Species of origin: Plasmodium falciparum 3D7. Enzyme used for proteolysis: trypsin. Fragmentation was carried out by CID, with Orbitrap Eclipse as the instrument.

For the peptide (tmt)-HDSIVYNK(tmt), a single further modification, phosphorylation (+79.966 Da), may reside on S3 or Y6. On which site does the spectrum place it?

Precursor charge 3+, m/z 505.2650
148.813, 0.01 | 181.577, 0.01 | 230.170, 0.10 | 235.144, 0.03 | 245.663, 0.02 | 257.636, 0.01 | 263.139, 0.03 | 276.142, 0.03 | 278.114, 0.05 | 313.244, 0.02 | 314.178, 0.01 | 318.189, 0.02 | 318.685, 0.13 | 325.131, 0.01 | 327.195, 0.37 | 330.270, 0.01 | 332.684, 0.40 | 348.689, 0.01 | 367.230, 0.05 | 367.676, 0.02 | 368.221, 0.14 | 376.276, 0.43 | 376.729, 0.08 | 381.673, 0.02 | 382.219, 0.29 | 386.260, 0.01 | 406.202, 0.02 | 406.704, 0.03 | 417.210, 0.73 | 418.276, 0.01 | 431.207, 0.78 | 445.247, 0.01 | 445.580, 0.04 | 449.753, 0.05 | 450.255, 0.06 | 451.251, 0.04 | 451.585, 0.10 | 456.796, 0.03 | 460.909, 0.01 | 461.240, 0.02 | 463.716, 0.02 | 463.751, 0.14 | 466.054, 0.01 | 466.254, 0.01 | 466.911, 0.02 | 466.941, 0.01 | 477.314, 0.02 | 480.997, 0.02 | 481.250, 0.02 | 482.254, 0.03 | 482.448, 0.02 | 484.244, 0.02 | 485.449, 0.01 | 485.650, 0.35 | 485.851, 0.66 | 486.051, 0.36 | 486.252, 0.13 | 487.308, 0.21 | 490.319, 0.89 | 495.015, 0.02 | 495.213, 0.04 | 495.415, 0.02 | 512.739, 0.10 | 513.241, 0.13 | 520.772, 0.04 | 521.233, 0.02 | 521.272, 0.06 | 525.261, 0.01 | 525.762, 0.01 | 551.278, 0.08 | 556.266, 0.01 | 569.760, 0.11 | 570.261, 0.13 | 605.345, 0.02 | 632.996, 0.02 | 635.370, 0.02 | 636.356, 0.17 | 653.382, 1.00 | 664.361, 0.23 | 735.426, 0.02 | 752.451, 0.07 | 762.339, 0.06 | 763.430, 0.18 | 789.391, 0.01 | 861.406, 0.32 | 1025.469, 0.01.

(tmt)-HDS(ph)IVYNK(tmt), with S3 as the site. Placement on S3 fits y3++ at 327.195, b5++ at 431.207 and y3 at 653.382; placement on Y6 does not.

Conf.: 99%
Fragment ions: intact tag (230.170), internal-VY-CO (235.144), y2++ (245.663), internal-VY (263.139), b3-H3PO4++ (276.142), internal-YN (278.114), y3-NH3++ (318.685), b3++ (325.131), y3++ (327.195), b4-H3PO4++ (332.684), b1 (367.230), y1 (376.276), y4++ (376.729), b4++ (381.673), b5-H3PO4++ (382.219), b5++ (431.207), b6-H3PO4++ (463.751), b2 (482.254), y2 (490.319), b6++ (512.739), b6++ isotope (513.241), b7-H3PO4++ (520.772), b3-H3PO4 (551.278), b7++ (569.760), b7++ isotope (570.261), y3-H2O (635.370), y3-NH3 (636.356), y3 (653.382), b4-H3PO4 (664.361), y4-NH3 (735.426), y4 (752.451), b4 (762.339), b5-H3PO4 (763.430), b5 (861.406)